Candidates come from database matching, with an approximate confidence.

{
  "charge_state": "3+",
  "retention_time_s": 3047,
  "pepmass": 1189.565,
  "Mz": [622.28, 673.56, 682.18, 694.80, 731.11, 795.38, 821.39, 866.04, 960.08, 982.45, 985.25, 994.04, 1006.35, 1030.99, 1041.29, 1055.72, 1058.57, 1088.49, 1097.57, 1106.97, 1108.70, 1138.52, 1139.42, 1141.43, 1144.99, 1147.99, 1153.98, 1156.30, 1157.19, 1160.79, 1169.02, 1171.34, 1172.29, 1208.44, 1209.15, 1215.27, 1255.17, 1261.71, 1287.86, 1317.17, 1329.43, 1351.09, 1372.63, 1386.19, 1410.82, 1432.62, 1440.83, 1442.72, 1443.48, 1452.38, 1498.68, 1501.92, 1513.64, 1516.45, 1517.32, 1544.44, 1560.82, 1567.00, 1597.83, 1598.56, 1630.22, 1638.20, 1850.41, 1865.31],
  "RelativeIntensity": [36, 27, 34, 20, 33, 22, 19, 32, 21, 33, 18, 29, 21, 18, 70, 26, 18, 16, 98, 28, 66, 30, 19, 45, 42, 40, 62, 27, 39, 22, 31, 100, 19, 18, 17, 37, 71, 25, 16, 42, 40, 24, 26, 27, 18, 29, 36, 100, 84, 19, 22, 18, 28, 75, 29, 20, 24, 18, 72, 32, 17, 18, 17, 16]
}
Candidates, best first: {"AGVYC[Carbamidomethyl]VSEGANM[Oxidation]PSTLEAVEIYADNNIFYGPAK": "strong, 90%"}
Modified residues: carbamidomethylation on C5 and oxidation on M12
Formula: C157H236N38O53S2
Share of listed intensity explained: 39%
Bond coverage: 12 of 32
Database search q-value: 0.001
Protein's organism: Trichococcus patagoniensis
Peak annotations:
y6+ 682.18
y7+ 795.38
b8+ 866.04
b10+ 994.04
y9-NH3+ 1006.35
b20++ 1041.29
b21++ 1097.57
y10+ 1138.52
y10+ M+1 1139.42
y21++ 1156.30
y11+ 1209.15
b23++ 1215.27
b12+ 1255.17
b25++ 1329.43
y25++ 1351.09
y12+ 1372.63
b27++ 1442.72
b28++ 1516.45
b29++ 1597.83

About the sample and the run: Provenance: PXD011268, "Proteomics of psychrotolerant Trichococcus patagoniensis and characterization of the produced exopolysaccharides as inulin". Biological source: Trichococcus patagoniensis. Recorded for this sample: strain: DSM 18806T; material: cells; treatment: growth at 0 °C; extract: French press lysate, in-gel tryptic digest; fraction: gel slice c. Digest: trypsin. Instrument used: LTQ Orbitrap. Fragmentation used: CID. Fragment tolerance: 0.5 m/z.